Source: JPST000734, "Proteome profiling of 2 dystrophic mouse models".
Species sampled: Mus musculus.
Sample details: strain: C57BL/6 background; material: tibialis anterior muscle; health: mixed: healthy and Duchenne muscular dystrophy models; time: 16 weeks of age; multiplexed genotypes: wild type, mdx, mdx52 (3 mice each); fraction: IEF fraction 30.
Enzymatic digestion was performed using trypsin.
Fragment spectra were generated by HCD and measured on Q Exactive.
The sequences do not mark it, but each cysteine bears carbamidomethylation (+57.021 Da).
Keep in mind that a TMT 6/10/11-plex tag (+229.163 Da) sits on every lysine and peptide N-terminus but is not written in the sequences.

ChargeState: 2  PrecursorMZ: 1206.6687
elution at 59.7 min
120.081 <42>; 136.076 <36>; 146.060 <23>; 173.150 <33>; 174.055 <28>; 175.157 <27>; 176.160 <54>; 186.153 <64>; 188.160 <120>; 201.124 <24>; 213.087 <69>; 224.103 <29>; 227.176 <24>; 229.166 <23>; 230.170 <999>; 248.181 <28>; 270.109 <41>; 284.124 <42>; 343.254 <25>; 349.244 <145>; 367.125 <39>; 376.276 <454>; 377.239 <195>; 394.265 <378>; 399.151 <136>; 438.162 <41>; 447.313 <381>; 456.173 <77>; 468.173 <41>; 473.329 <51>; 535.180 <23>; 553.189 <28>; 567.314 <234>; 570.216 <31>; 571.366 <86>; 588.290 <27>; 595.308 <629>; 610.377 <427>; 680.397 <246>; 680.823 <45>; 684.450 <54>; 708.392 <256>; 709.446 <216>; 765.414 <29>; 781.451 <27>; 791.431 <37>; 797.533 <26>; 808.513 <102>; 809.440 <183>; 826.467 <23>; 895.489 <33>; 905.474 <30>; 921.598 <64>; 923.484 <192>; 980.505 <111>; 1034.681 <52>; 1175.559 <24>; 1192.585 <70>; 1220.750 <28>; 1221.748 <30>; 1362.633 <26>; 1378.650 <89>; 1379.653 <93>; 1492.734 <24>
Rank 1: FW[Dioxidation]ITNGPDADILVVYAK (prob. 0.90)
Modifications: dioxidation on W2 | Elemental formula: C108[13C]8H176N22[15N]2O31 | Monoisotopic mass: 2411.3142 Da | Share of listed intensity explained: 79% | Bond coverage: 14 of 16 | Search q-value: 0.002 | Source protein: Isovaleryl-CoA dehydrogenase, mitochondrial (Ivd, Q9JHI5) | Residues: 195-211 | Taxon: Mus musculus | Neutral mass: 2411.323 Da
Peak identities: tag ion at 230.170, b2 at 595.308, y1 at 376.276, y3 at 610.377, y2 at 447.313, b3 at 708.392, a3 at 680.397, a2 at 567.314, y4 at 709.446, b1 at 377.239, b5 at 923.484, b4 at 809.440, a1 at 349.244, PDAD internal at 399.151, b6 at 980.505, y5 at 808.513, b10 M+1 at 1379.653, b10 at 1378.650, b8 at 1192.585, PD internal at 213.087, y6 at 921.598, y7 at 1034.681, PDA internal at 284.124, imm. F at 120.081, GPD internal at 270.109, b4-H2O at 791.431, imm. Y at 136.076, a5 at 895.489, y9 M+1 at 1221.748, b5-H2O at 905.474, y9 at 1220.750, a4 at 781.451, IL internal at 227.176, b8-NH3 at 1175.559